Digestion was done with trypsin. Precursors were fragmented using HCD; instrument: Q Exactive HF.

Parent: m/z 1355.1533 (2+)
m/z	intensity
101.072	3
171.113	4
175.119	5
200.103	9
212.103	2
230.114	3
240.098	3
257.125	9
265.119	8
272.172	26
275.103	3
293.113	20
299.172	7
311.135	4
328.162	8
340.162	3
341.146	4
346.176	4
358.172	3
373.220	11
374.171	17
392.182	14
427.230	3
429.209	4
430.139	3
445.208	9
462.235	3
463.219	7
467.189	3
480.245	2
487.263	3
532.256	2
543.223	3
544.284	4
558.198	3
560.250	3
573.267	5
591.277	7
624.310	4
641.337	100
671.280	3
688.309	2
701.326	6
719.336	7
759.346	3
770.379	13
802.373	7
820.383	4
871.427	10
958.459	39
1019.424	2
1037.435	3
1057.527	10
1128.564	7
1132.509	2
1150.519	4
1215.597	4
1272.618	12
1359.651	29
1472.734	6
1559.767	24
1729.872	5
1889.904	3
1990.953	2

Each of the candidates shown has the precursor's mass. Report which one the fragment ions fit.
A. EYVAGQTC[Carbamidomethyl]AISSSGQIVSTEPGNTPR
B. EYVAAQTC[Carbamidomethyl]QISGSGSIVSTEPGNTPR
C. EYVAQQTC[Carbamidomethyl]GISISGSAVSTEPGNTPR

Result: C, EYVAQQTC[Carbamidomethyl]GISISGSAVSTEPGNTPR. Count of matched b and y ions: 14 for A, 13 for B and 27 for C.

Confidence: firm, 99%
Fragment matches:
- 175.119: y1+
- 272.172: y2+
- 373.220: y3+
- 487.263: y4+
- 544.284: y5+
- 641.337: y6+
- 770.379: y7+
- 871.427: y8+
- 958.459: y9+
- 1057.527: y10+
- 1128.564: y11+
- 1215.597: y12+
- 1272.618: y13+
- 1359.651: y14+
- 1472.734: y15+
- 1559.767: y16+
- 1729.872: y18+
- 1889.904: y19+
- 1990.953: y20+
- 293.113: b2+
- 392.182: b3+
- 463.219: b4+
- 591.277: b5+
- 719.336: b6+
- 820.383: b7+
- 1037.435: b9+
- 1150.519: b10+
- 624.310: y6-NH3+
- 275.103: b2-H2O+
- 374.171: b3-H2O+
- 445.208: b4-H2O+
- 573.267: b5-H2O+
- 701.326: b6-H2O+
- 802.373: b7-H2O+
- 1019.424: b9-H2O+
- 1132.509: b10-H2O+
- 265.119: a2+
- 171.113: int(VA)
- 200.103: int(AQ)
- 212.103: int(QT-H2O)
- 230.114: int(QT)
- 257.125: int(QQ)
- 299.172: int(VAQ)
- 328.162: int(AQQ)
- 340.162: int(QQT-H2O)
- 358.172: int(QQT)
- 427.230: int(VAQQ)
- 429.209: int(AQQT)
- 462.235: int(YVAQ)
- 101.072: imm. Q